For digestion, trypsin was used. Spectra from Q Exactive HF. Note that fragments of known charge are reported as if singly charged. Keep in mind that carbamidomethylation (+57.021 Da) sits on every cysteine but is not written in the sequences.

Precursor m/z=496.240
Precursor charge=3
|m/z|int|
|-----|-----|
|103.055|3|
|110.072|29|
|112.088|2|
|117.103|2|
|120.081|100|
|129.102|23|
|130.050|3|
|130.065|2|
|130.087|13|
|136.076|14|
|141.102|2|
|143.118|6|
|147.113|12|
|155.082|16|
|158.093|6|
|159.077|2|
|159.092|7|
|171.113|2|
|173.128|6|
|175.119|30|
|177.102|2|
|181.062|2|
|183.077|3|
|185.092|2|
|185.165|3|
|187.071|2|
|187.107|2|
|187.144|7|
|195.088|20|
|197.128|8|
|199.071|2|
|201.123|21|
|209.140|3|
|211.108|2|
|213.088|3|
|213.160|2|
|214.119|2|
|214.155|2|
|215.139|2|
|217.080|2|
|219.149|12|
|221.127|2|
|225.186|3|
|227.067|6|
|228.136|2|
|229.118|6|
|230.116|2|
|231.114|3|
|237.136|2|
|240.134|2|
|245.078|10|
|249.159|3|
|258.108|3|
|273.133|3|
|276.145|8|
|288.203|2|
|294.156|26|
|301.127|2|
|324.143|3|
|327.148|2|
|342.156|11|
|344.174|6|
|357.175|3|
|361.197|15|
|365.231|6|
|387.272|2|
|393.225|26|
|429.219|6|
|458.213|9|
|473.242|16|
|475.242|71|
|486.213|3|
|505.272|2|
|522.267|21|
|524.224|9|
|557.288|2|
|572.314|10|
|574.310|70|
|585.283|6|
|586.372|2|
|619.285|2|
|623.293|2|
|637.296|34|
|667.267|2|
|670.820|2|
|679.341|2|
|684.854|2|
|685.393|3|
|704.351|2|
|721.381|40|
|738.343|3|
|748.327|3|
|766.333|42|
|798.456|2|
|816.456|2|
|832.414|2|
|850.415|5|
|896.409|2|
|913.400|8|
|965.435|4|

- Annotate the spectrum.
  [(110.072, "Imm-H"), (112.088, "Imm-R-NH3"), (120.081, "Imm-F"), (158.093, "y1-NH3"), (159.092, "Imm-W"), (175.119, "y1"), (195.088, "b2"), (201.123, "internal-VE-CO"), (211.108, "internal-VE-H2O"), (214.119, "internal-VN"), (217.080, "internal-ED-CO"), (227.067, "internal-ED-H2O"), (229.118, "internal-VE"), (245.078, "internal-ED"), (273.133, "internal-NW-CO"), (276.145, "b3-H2O"), (294.156, "b3"), (301.127, "internal-NW"), (344.174, "y2-NH3"), (361.197, "y2"), (365.231, "a4"), (393.225, "b4"), (458.213, "y3-NH3"), (475.242, "y3"), (522.267, "b5"), (557.288, "y4-NH3"), (574.310, "y4"), (619.285, "b6-H2O"), (637.296, "b6"), (704.351, "y5-NH3"), (721.381, "y5"), (738.343, "a7"), (748.327, "b7-H2O"), (766.333, "b7"), (832.414, "y6-H2O"), (850.415, "y6"), (913.400, "b8"), (965.435, "y7")]

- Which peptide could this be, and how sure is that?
  HGVVEDEFVNWR (prob. 99%)

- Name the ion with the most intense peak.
  That's Imm-F at m/z 120.081, in other words the immonium ion of phenylalanine.